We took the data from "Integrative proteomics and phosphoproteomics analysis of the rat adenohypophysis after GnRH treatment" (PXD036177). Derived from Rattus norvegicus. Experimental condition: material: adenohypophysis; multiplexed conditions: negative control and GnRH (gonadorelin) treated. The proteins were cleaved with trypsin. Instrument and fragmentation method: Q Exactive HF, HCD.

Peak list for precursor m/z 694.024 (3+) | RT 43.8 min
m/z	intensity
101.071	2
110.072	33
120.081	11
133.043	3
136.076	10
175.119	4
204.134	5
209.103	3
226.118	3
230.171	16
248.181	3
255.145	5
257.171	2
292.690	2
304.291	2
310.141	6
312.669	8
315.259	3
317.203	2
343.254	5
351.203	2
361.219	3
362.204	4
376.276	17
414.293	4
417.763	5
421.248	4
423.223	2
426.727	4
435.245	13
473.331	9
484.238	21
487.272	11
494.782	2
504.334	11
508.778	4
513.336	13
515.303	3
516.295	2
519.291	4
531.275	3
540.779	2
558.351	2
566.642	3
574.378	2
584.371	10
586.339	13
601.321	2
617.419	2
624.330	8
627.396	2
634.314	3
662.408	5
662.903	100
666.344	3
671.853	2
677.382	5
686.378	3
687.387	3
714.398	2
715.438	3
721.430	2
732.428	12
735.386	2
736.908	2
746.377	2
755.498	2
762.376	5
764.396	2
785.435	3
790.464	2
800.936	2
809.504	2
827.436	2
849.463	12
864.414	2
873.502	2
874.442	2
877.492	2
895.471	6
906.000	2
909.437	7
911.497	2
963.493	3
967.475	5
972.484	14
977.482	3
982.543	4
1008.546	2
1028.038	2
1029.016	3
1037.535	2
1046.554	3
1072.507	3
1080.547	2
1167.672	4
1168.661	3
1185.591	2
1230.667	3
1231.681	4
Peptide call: (tmt)-SPTAPPDLYFQDSGLSR, probability 0.90
Modifications: a TMT 6/10/11-plex tag on the N-terminus; Chemical formula: C90[13C]4H143N22[15N]O30; Matched intensity: 16%; Backbone bonds with an ion: 10 of 16; Protein match: Monoacylglycerol lipase ABHD2 (Abhd2, A0A0G2K337); Location: 65-81; Protein's organism: Rattus norvegicus
Annotation: 101.071: imm(Q), 120.081: imm(F), 136.076: imm(Y), 175.119: y1, 230.171: cleaved tag, 317.203: b1, 515.303: b3, 519.291: y5, 586.339: b4, 634.314: y6, 762.376: y7, 895.471: b7, 909.437: y8, 1008.546: b8, 1072.507: y9, 1185.591: y10